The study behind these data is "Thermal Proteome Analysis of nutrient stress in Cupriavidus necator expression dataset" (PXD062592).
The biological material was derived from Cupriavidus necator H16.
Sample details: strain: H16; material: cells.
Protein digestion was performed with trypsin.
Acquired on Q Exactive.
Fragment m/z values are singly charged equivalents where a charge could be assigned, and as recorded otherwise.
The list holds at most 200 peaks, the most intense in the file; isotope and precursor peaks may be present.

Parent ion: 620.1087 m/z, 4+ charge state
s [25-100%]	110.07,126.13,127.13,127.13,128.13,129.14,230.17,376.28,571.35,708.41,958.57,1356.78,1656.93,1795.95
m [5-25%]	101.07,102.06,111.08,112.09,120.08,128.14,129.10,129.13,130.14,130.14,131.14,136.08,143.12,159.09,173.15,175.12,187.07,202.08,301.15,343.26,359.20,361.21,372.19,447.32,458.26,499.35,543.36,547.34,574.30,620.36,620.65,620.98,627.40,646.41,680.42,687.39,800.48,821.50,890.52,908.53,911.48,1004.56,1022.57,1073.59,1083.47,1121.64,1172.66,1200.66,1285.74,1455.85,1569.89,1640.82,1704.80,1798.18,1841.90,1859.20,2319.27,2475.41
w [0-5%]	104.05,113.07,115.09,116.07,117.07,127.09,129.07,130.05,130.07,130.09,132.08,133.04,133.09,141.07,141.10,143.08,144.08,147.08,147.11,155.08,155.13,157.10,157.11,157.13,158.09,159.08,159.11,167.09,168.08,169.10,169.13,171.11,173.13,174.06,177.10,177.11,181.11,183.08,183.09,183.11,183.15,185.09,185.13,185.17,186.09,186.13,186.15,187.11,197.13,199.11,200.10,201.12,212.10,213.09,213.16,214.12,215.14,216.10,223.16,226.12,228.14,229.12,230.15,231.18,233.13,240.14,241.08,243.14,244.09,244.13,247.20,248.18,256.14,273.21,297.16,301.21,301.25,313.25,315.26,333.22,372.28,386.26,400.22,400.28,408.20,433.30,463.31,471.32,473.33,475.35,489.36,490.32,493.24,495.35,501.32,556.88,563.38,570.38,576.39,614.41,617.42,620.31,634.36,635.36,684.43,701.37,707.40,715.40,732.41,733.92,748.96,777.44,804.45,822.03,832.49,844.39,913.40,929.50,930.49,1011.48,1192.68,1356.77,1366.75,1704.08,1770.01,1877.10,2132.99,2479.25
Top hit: (tmt)-MPLHISNVALVDANGK(tmt)PSR
Reliability: high
Modified residues: a TMT 6/10/11-plex tag on the N-terminus and a TMT 6/10/11-plex tag on K16 | Theoretical neutral mass: 2476.3990 Da | Mass error: +2.7 ppm | Matched intensity: 61% | Cleavages seen: 14 of 18 | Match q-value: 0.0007 | Species: Cupriavidus necator | Precursor neutral mass: 2476.406 Da | Termini: one end was not made by the enzyme | Order taken from the database: A13-K16, P17-S18
Interpreted peaks: 110.07 H immonium, 126.13 tag reporter, 127.13 tag reporter, 571.35 b3, 127.13 tag reporter, 230.17 whole tag, 708.41 b4, 128.13 tag reporter, 129.14 tag reporter, 958.57 y7, 1356.78 y11, 1656.93 y14, 129.13 tag reporter, 128.14 tag reporter, 175.12 y1, 361.21 b1, 680.42 a4, 131.14 tag reporter, 1172.66 y9, 130.14 tag reporter, 1073.59 y8, 1285.74 y10, 130.14 tag reporter, 543.36 a3, 187.07 internal-DA, 1004.56 b7-H2O, 202.08 internal-SN, 1022.57 b7, 1455.85 y12, 908.53 b6, 143.12 internal-VA-CO, 359.20 y3, 301.15 internal-SNV, 821.50 b5, 112.09 R-NH3 immonium, 372.19 internal-SNVA, 111.08 H immonium 13C, 458.26 b2, 1121.64 b8, 890.52 b6-H2O, 1569.89 y13, 157.13 internal-AL-CO, 185.13 internal-AL, 186.13 internal-NV-CO, 201.12 internal-IS, 158.09 y1-NH3, 214.12 internal-NV, 186.09 internal-AN, 1192.68 b9, 104.05 M immonium, 231.18 whole tag 13C, 333.22 a1, 1770.01 y15, 171.11 internal-VA, 185.09 internal-PS, 173.13 internal-IS-CO, 183.11 internal-IS-H2O, 159.08 internal-DA-CO, 157.11 y1-H2O, 185.17 internal-LV-CO, 157.10 internal-PS-CO, 213.16 internal-LV